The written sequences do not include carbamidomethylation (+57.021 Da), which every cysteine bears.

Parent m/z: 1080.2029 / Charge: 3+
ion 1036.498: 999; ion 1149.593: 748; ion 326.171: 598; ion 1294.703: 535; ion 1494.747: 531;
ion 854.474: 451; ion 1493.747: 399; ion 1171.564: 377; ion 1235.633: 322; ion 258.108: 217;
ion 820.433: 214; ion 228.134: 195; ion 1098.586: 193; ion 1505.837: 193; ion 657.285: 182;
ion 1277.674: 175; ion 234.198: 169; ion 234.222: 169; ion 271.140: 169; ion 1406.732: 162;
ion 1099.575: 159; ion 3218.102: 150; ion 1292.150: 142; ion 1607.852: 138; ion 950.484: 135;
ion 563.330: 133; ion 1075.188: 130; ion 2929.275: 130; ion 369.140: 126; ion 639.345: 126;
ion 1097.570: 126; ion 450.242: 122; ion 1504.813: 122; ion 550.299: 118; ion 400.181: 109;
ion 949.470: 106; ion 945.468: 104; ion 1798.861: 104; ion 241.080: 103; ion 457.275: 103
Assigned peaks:
mz,ion
450.242,y3
563.330,y4
820.433,y6
949.470,y7
1036.498,y8
1149.593,y9
1277.674,y10
639.345,y10^2+
1406.732,y11
1493.747,y12
271.140,b2
400.181,b3
657.285,b5
1494.747,y12 iso1
Candidates, best first:
- [+43.0058]-VQEQELKSEFEQNLSEKLSEQELQFR (90%)
Formula: C139H220N38O51
Theoretical neutral mass: 3237.5790 Da
Bond coverage: 12 of 25
Source protein: MICOS complex subunit MIC60 (IMMT, Q16891)
Location: 500-525
Species: Homo sapiens

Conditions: Origin (species): Homo sapiens. Conditions of this sample: material: lung tissue; clinical group: lung squamous cell carcinoma tumor; method: label-free LC-MS/MS, Q Exactive, basic reversed-phase fractionation; fraction: bRPLC fraction 06. Digestion protease: trypsin. Precursors were fragmented using HCD.